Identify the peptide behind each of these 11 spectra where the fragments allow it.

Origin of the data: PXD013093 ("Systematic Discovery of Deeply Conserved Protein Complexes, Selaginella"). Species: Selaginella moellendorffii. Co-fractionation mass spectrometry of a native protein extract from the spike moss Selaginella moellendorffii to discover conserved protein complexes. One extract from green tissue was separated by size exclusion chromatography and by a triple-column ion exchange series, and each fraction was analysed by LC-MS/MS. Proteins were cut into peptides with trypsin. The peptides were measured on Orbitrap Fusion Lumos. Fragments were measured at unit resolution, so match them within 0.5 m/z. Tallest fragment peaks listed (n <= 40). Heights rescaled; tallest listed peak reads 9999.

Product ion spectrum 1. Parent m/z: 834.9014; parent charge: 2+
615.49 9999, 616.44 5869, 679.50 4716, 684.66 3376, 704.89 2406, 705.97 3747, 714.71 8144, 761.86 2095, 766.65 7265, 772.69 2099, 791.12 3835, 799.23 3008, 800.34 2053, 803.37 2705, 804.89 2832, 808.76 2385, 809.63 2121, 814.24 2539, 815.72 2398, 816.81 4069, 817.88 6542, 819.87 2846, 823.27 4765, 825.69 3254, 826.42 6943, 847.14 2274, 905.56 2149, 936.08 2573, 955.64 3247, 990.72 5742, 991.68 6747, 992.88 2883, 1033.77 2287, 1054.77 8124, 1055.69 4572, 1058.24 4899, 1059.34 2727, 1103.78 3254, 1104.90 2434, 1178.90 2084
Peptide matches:
  DSAEYIFEVPQGWK: highly likely
Molecular formula: C78H109N17O24
Share of listed intensity explained: 32%
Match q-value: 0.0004
Protein match: PsbP C-terminal domain-containing protein (SELMODRAFT_48330, D8QZZ8)
Location: 37-50
Taxon: Selaginella moellendorffii
Ions assigned:
615.49 9999 "y5", 616.44 5869 "unassigned", 679.50 4716 "b6", 684.66 3376 "unassigned", 704.89 2406 "unassigned", 705.97 3747 "unassigned", 714.71 8144 "y6", 761.86 2095 "unassigned", 766.65 7265 "unassigned", 772.69 2099 "unassigned", 791.12 3835 "unassigned", 799.23 3008 "unassigned", 800.34 2053 "unassigned", 803.37 2705 "unassigned", 804.89 2832 "unassigned", 808.76 2385 "unassigned", 809.63 2121 "unassigned", 814.24 2539 "unassigned", 815.72 2398 "unassigned", 816.81 4069 "unassigned", 817.88 6542 "unassigned", 819.87 2846 "unassigned", 823.27 4765 "unassigned", 825.69 3254 "unassigned", 826.42 6943 "unassigned", 847.14 2274 "unassigned", 905.56 2149 "unassigned", 936.08 2573 "unassigned", 955.64 3247 "b8", 990.72 5742 "y8", 991.68 6747 "unassigned", 992.88 2883 "unassigned", 1033.77 2287 "unassigned", 1054.77 8124 "b9", 1055.69 4572 "b9 13C", 1058.24 4899 "unassigned", 1059.34 2727 "unassigned", 1103.78 3254 "y9", 1104.90 2434 "y9 13C", 1178.90 2084 "unassigned"

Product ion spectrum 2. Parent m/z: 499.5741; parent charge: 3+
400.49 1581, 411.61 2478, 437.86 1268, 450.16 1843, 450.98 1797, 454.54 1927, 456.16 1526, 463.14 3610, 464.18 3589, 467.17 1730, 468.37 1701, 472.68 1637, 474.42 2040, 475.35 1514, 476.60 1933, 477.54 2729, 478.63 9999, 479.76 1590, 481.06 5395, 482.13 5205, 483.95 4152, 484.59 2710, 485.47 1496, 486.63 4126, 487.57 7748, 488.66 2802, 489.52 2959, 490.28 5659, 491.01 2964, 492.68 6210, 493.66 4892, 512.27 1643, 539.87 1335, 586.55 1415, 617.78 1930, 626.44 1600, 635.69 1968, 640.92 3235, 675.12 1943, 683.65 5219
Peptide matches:
  M(ox)DQMHQHVVISR: about even
  MDQM(ox)HQHVVISR: less likely
The doubt is over which residue is modified.
Protein match: Eukaryotic translation initiation factor 3 subunit M (SELMODRAFT_125468, D8SV81)
Location: 348-359
Taxon: Selaginella moellendorffii
Ions assigned (best match):
400.49 1581 "unassigned", 411.61 2478 "unassigned", 437.86 1268 "unassigned", 450.16 1843 "unassigned", 450.98 1797 "unassigned", 454.54 1927 "unassigned", 456.16 1526 "unassigned", 463.14 3610 "b7^2", 464.18 3589 "unassigned", 467.17 1730 "unassigned", 468.37 1701 "unassigned", 472.68 1637 "unassigned", 474.42 2040 "y4", 475.35 1514 "unassigned", 476.60 1933 "unassigned", 477.54 2729 "unassigned", 478.63 9999 "unassigned", 479.76 1590 "unassigned", 481.06 5395 "unassigned", 482.13 5205 "unassigned", 483.95 4152 "unassigned", 484.59 2710 "unassigned", 485.47 1496 "unassigned", 486.63 4126 "unassigned", 487.57 7748 "unassigned", 488.66 2802 "unassigned", 489.52 2959 "unassigned", 490.28 5659 "unassigned", 491.01 2964 "unassigned", 492.68 6210 "unassigned", 493.66 4892 "unassigned", 512.27 1643 "b8^2", 539.87 1335 "unassigned", 586.55 1415 "unassigned", 617.78 1930 "y10^2", 626.44 1600 "unassigned", 635.69 1968 "unassigned", 640.92 3235 "unassigned", 675.12 1943 "unassigned", 683.65 5219 "unassigned"

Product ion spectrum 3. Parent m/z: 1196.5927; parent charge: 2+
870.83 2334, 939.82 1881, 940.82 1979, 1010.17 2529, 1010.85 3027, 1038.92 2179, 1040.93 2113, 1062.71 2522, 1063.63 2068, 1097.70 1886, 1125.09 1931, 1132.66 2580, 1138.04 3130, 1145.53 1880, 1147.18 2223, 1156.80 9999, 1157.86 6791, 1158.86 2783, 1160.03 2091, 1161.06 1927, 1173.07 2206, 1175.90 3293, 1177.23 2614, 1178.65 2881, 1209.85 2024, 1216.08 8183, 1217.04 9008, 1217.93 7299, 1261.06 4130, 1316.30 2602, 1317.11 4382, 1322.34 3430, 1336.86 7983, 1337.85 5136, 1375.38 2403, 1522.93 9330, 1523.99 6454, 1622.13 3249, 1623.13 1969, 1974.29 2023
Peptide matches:
  VVITGMGLVSVFGNDVDTYYDK: highly likely
Molecular formula: C108H166N24O35S
Share of listed intensity explained: 36%
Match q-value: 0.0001
Protein match: 3-oxoacyl-[acyl-carrier-protein] synthase (SELMODRAFT_229853, D8QQ18)
Location: 20-41
Taxon: Selaginella moellendorffii
Ions assigned:
870.83 2334 "b9", 939.82 1881 "b10-H2O", 940.82 1979 "b10-NH3", 1010.17 2529 "unassigned", 1010.85 3027 "unassigned", 1038.92 2179 "b11-H2O", 1040.93 2113 "unassigned", 1062.71 2522 "unassigned", 1063.63 2068 "unassigned", 1097.70 1886 "y20^2", 1125.09 1931 "unassigned", 1132.66 2580 "y9", 1138.04 3130 "unassigned", 1145.53 1880 "unassigned", 1147.18 2223 "y21^2", 1156.80 9999 "unassigned", 1157.86 6791 "unassigned", 1158.86 2783 "unassigned", 1160.03 2091 "unassigned", 1161.06 1927 "unassigned", 1173.07 2206 "unassigned", 1175.90 3293 "unassigned", 1177.23 2614 "unassigned", 1178.65 2881 "unassigned", 1209.85 2024 "unassigned", 1216.08 8183 "unassigned", 1217.04 9008 "unassigned", 1217.93 7299 "unassigned", 1261.06 4130 "b13", 1316.30 2602 "unassigned", 1317.11 4382 "unassigned", 1322.34 3430 "unassigned", 1336.86 7983 "y11", 1337.85 5136 "y11 13C", 1375.38 2403 "unassigned", 1522.93 9330 "y13", 1523.99 6454 "y13 13C", 1622.13 3249 "y14", 1623.13 1969 "y14 13C", 1974.29 2023 "unassigned"

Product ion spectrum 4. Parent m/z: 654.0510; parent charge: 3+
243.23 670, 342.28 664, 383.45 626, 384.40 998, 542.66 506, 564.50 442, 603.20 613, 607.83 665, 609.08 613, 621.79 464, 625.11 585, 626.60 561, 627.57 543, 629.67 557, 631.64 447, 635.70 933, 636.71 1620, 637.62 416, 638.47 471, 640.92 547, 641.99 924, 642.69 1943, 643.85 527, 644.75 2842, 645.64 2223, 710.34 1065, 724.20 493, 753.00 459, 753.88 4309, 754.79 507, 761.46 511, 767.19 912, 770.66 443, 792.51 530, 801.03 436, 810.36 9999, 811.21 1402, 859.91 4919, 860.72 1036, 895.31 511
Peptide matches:
  NGAVLSTPLPLPPPHKPPK: highly likely
Molecular formula: C92H150N24O23
Share of listed intensity explained: 45%
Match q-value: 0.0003
Ions assigned:
243.23 670 "b3", 342.28 664 "b4", 383.45 626 "unassigned", 384.40 998 "unassigned", 542.66 506 "unassigned", 564.50 442 "unassigned", 603.20 613 "unassigned", 607.83 665 "unassigned", 609.08 613 "unassigned", 621.79 464 "unassigned", 625.11 585 "unassigned", 626.60 561 "unassigned", 627.57 543 "unassigned", 629.67 557 "unassigned", 631.64 447 "unassigned", 635.70 933 "unassigned", 636.71 1620 "unassigned", 637.62 416 "unassigned", 638.47 471 "unassigned", 640.92 547 "unassigned", 641.99 924 "unassigned", 642.69 1943 "unassigned", 643.85 527 "unassigned", 644.75 2842 "unassigned", 645.64 2223 "unassigned", 710.34 1065 "y13^2", 724.20 493 "unassigned", 753.00 459 "unassigned", 753.88 4309 "y14^2", 754.79 507 "unassigned", 761.46 511 "unassigned", 767.19 912 "unassigned", 770.66 443 "unassigned", 792.51 530 "unassigned", 801.03 436 "unassigned", 810.36 9999 "y15^2 or b16^2", 811.21 1402 "unassigned", 859.91 4919 "y16^2", 860.72 1036 "unassigned", 895.31 511 "y17^2"

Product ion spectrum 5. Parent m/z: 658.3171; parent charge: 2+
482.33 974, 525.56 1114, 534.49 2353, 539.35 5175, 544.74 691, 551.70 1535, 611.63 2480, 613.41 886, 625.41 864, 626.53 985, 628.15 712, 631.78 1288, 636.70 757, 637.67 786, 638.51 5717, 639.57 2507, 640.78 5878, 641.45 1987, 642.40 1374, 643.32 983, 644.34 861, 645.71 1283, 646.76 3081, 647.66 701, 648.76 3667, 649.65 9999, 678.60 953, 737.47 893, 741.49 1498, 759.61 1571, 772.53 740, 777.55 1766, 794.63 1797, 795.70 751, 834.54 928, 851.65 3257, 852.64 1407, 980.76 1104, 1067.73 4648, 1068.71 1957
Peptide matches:
  TFSEGGVVGGYSR: almost certain
Molecular formula: C57H86N16O20
Share of listed intensity explained: 58%
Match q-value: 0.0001
Protein match: Peptidase M16 N-terminal domain-containing protein (SELMODRAFT_446750, D8SU11)
Location: 722-734
Taxon: Selaginella moellendorffii
Ions assigned:
482.33 974 "y4", 525.56 1114 "unassigned", 534.49 2353 "y11^2", 539.35 5175 "y5", 544.74 691 "unassigned", 551.70 1535 "unassigned", 611.63 2480 "unassigned", 613.41 886 "unassigned", 625.41 864 "unassigned", 626.53 985 "unassigned", 628.15 712 "unassigned", 631.78 1288 "unassigned", 636.70 757 "unassigned", 637.67 786 "unassigned", 638.51 5717 "y6", 639.57 2507 "y6 13C", 640.78 5878 "unassigned", 641.45 1987 "unassigned", 642.40 1374 "unassigned", 643.32 983 "unassigned", 644.34 861 "unassigned", 645.71 1283 "unassigned", 646.76 3081 "unassigned", 647.66 701 "unassigned", 648.76 3667 "unassigned", 649.65 9999 "precursor-H2O^2", 678.60 953 "b7", 737.47 893 "y7", 741.49 1498 "unassigned", 759.61 1571 "b8-H2O", 772.53 740 "unassigned", 777.55 1766 "b8", 794.63 1797 "y8", 795.70 751 "y8 13C", 834.54 928 "b9", 851.65 3257 "y9", 852.64 1407 "y9 13C", 980.76 1104 "y10", 1067.73 4648 "y11", 1068.71 1957 "y11 13C"

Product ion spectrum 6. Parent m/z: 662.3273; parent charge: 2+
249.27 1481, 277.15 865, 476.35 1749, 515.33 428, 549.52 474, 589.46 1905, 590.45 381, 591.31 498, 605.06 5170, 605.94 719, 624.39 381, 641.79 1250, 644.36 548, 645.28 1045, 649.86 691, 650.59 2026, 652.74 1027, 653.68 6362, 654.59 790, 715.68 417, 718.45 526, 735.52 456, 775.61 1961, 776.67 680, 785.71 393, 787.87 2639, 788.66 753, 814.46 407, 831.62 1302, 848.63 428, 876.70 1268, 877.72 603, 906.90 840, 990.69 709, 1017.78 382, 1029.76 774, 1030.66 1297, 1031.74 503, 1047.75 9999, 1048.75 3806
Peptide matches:
  YIGNTWLWDR: almost certain
Molecular formula: C63H86N16O16
Share of listed intensity explained: 65%
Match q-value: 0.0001
Ions assigned:
249.27 1481 "a2", 277.15 865 "b2", 476.35 1749 "y3", 515.33 428 "unassigned", 549.52 474 "b5", 589.46 1905 "y4", 590.45 381 "y4 13C", 591.31 498 "unassigned", 605.06 5170 "unassigned", 605.94 719 "unassigned", 624.39 381 "unassigned", 641.79 1250 "unassigned", 644.36 548 "unassigned", 645.28 1045 "unassigned", 649.86 691 "unassigned", 650.59 2026 "unassigned", 652.74 1027 "unassigned", 653.68 6362 "precursor-H2O^2", 654.59 790 "unassigned", 715.68 417 "unassigned", 718.45 526 "b6-NH3", 735.52 456 "b6", 775.61 1961 "y5", 776.67 680 "y5 13C", 785.71 393 "unassigned", 787.87 2639 "unassigned", 788.66 753 "unassigned", 814.46 407 "unassigned", 831.62 1302 "b7-NH3", 848.63 428 "b7", 876.70 1268 "y6", 877.72 603 "y6 13C", 906.90 840 "unassigned", 990.69 709 "y7", 1017.78 382 "b8-NH3", 1029.76 774 "y8-H2O", 1030.66 1297 "y8-NH3", 1031.74 503 "y8-NH3 13C", 1047.75 9999 "y8", 1048.75 3806 "y8 13C"

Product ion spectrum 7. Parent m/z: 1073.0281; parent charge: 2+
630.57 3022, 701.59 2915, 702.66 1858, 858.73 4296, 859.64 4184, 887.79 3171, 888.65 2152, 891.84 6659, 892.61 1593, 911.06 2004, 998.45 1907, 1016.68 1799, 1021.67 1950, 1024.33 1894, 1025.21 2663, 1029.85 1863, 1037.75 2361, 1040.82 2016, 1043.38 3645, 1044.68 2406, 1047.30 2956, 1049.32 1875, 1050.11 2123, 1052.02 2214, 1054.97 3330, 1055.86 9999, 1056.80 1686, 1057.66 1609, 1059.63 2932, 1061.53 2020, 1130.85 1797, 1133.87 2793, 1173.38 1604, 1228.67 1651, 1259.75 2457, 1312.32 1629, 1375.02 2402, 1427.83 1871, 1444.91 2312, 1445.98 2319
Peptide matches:
  SNTEAVVANEATASVAGEATPR: highly likely
Molecular formula: C87H145N27O36
Share of listed intensity explained: 27%
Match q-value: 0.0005
Protein match: Uncharacterized protein (SELMODRAFT_94044, D8RI23)
Location: 48-69
Taxon: Selaginella moellendorffii
Ions assigned:
630.57 3022 "y6", 701.59 2915 "y7 or b7", 702.66 1858 "unassigned", 858.73 4296 "a9", 859.64 4184 "unassigned", 887.79 3171 "y9", 888.65 2152 "y9 13C", 891.84 6659 "unassigned", 892.61 1593 "unassigned", 911.06 2004 "unassigned", 998.45 1907 "unassigned", 1016.68 1799 "unassigned", 1021.67 1950 "unassigned", 1024.33 1894 "unassigned", 1025.21 2663 "unassigned", 1029.85 1863 "y21^2", 1037.75 2361 "unassigned", 1040.82 2016 "unassigned", 1043.38 3645 "unassigned", 1044.68 2406 "unassigned", 1047.30 2956 "unassigned", 1049.32 1875 "unassigned", 1050.11 2123 "unassigned", 1052.02 2214 "unassigned", 1054.97 3330 "unassigned", 1055.86 9999 "unassigned", 1056.80 1686 "unassigned", 1057.66 1609 "unassigned", 1059.63 2932 "y11", 1061.53 2020 "unassigned", 1130.85 1797 "y12", 1133.87 2793 "unassigned", 1173.38 1604 "unassigned", 1228.67 1651 "unassigned", 1259.75 2457 "y13", 1312.32 1629 "unassigned", 1375.02 2402 "unassigned", 1427.83 1871 "b15-NH3 or y15-NH3", 1444.91 2312 "y15 or b15", 1445.98 2319 "unassigned"

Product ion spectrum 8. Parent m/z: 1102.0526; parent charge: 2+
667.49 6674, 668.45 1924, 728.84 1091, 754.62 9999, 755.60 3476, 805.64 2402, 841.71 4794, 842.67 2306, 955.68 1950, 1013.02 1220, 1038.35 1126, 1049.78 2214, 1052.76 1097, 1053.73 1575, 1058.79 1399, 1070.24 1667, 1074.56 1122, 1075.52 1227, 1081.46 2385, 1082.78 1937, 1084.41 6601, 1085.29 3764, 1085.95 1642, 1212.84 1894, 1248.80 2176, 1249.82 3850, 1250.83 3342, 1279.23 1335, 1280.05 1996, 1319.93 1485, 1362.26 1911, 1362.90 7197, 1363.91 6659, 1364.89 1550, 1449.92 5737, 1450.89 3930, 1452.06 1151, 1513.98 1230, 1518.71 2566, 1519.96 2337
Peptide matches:
  (ac)-AEELDELLM(ox)FLSSPAPNLR: highly likely
Molecular formula: C97H155N23O33S
Share of listed intensity explained: 54%
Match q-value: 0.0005
Ions assigned:
667.49 6674 "y6", 668.45 1924 "y6 13C", 728.84 1091 "unassigned", 754.62 9999 "y7", 755.60 3476 "y7 13C", 805.64 2402 "unassigned", 841.71 4794 "y8", 842.67 2306 "unassigned", 955.68 1950 "b8", 1013.02 1220 "unassigned", 1038.35 1126 "unassigned", 1049.78 2214 "unassigned", 1052.76 1097 "unassigned", 1053.73 1575 "unassigned", 1058.79 1399 "unassigned", 1070.24 1667 "unassigned", 1074.56 1122 "unassigned", 1075.52 1227 "unassigned", 1081.46 2385 "unassigned", 1082.78 1937 "unassigned", 1084.41 6601 "unassigned", 1085.29 3764 "unassigned", 1085.95 1642 "unassigned", 1212.84 1894 "unassigned", 1248.80 2176 "y11", 1249.82 3850 "b10", 1250.83 3342 "b10 13C", 1279.23 1335 "unassigned", 1280.05 1996 "unassigned", 1319.93 1485 "unassigned", 1362.26 1911 "unassigned", 1362.90 7197 "b11", 1363.91 6659 "b11 13C", 1364.89 1550 "unassigned", 1449.92 5737 "b12", 1450.89 3930 "b12 13C", 1452.06 1151 "unassigned", 1513.98 1230 "unassigned", 1518.71 2566 "unassigned", 1519.96 2337 "unassigned"

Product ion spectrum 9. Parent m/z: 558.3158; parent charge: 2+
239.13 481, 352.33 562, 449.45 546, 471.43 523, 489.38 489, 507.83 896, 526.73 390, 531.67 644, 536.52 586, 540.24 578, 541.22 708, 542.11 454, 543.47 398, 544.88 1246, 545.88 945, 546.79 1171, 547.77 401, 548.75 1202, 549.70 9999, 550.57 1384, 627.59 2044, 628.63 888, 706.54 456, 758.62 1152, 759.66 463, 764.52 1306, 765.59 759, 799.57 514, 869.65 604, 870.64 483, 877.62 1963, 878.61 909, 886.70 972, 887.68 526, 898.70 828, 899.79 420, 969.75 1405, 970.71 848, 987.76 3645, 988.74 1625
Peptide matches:
  KTQMPVNVAK: almost certain
Molecular formula: C48H86N14O14S
Share of listed intensity explained: 57%
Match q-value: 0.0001
Ions assigned:
239.13 481 "unassigned", 352.33 562 "unassigned", 449.45 546 "unassigned", 471.43 523 "b4-H2O", 489.38 489 "b4", 507.83 896 "unassigned", 526.73 390 "unassigned", 531.67 644 "unassigned", 536.52 586 "unassigned", 540.24 578 "unassigned", 541.22 708 "unassigned", 542.11 454 "unassigned", 543.47 398 "unassigned", 544.88 1246 "unassigned", 545.88 945 "unassigned", 546.79 1171 "unassigned", 547.77 401 "unassigned", 548.75 1202 "unassigned", 549.70 9999 "precursor-H2O^2", 550.57 1384 "unassigned", 627.59 2044 "y6", 628.63 888 "y6 13C", 706.54 456 "unassigned", 758.62 1152 "y7", 759.66 463 "y7 13C", 764.52 1306 "unassigned", 765.59 759 "unassigned", 799.57 514 "b7", 869.65 604 "y8-NH3", 870.64 483 "unassigned", 877.62 1963 "unassigned", 878.61 909 "unassigned", 886.70 972 "y8", 887.68 526 "y8 13C", 898.70 828 "b8", 899.79 420 "b8 13C", 969.75 1405 "b9", 970.71 848 "unassigned", 987.76 3645 "y9", 988.74 1625 "y9 13C"

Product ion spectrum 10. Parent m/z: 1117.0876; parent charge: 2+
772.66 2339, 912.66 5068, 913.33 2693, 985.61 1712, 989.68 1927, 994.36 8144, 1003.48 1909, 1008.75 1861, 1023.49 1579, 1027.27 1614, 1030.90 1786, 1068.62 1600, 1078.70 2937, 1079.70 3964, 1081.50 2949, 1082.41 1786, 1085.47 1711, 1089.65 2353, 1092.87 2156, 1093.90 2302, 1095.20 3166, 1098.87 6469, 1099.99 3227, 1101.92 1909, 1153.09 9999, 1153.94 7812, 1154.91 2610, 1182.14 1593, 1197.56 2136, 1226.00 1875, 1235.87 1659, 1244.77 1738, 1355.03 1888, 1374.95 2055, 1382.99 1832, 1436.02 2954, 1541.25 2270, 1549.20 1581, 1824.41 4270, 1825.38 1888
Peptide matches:
  M(ox)VYPWGEELNLLQSLAVVR: highly likely
Molecular formula: C102H161N25O29S
Share of listed intensity explained: 27%
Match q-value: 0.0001
Ions assigned:
772.66 2339 "y7", 912.66 5068 "y16^2", 913.33 2693 "unassigned", 985.61 1712 "unassigned", 989.68 1927 "unassigned", 994.36 8144 "y17^2", 1003.48 1909 "unassigned", 1008.75 1861 "b8", 1023.49 1579 "unassigned", 1027.27 1614 "unassigned", 1030.90 1786 "unassigned", 1068.62 1600 "unassigned", 1078.70 2937 "unassigned", 1079.70 3964 "unassigned", 1081.50 2949 "unassigned", 1082.41 1786 "unassigned", 1085.47 1711 "unassigned", 1089.65 2353 "unassigned", 1092.87 2156 "unassigned", 1093.90 2302 "unassigned", 1095.20 3166 "unassigned", 1098.87 6469 "unassigned", 1099.99 3227 "unassigned", 1101.92 1909 "unassigned", 1153.09 9999 "unassigned", 1153.94 7812 "unassigned", 1154.91 2610 "unassigned", 1182.14 1593 "unassigned", 1197.56 2136 "unassigned", 1226.00 1875 "y11", 1235.87 1659 "b10", 1244.77 1738 "unassigned", 1355.03 1888 "y12", 1374.95 2055 "unassigned", 1382.99 1832 "unassigned", 1436.02 2954 "unassigned", 1541.25 2270 "y14", 1549.20 1581 "unassigned", 1824.41 4270 "y16", 1825.38 1888 "y16 13C"

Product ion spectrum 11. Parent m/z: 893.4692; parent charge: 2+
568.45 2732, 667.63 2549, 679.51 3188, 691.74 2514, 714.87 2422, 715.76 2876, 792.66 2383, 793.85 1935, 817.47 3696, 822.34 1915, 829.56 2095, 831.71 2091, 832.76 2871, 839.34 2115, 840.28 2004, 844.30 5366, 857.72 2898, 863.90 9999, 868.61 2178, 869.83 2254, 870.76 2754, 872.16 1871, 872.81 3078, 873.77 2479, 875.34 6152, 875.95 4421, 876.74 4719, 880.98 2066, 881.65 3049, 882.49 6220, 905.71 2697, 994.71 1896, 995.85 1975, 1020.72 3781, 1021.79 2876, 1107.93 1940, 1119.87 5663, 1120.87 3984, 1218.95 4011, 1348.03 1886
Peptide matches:
  VPLEEVVDLIADMSAGK: almost certain
Molecular formula: C78H132N18O27S
Share of listed intensity explained: 38%
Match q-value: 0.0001
Ions assigned:
568.45 2732 "b5", 667.63 2549 "b6", 679.51 3188 "y7", 691.74 2514 "unassigned", 714.87 2422 "unassigned", 715.76 2876 "unassigned", 792.66 2383 "y8", 793.85 1935 "unassigned", 817.47 3696 "unassigned", 822.34 1915 "unassigned", 829.56 2095 "unassigned", 831.71 2091 "unassigned", 832.76 2871 "unassigned", 839.34 2115 "unassigned", 840.28 2004 "unassigned", 844.30 5366 "y16^2", 857.72 2898 "unassigned", 863.90 9999 "unassigned", 868.61 2178 "unassigned", 869.83 2254 "unassigned", 870.76 2754 "unassigned", 872.16 1871 "unassigned", 872.81 3078 "unassigned", 873.77 2479 "unassigned", 875.34 6152 "unassigned", 875.95 4421 "unassigned", 876.74 4719 "unassigned", 880.98 2066 "unassigned", 881.65 3049 "b8", 882.49 6220 "unassigned", 905.71 2697 "y9", 994.71 1896 "b9", 995.85 1975 "unassigned", 1020.72 3781 "y10", 1021.79 2876 "y10 13C", 1107.93 1940 "b10", 1119.87 5663 "y11", 1120.87 3984 "y11 13C", 1218.95 4011 "y12", 1348.03 1886 "y13"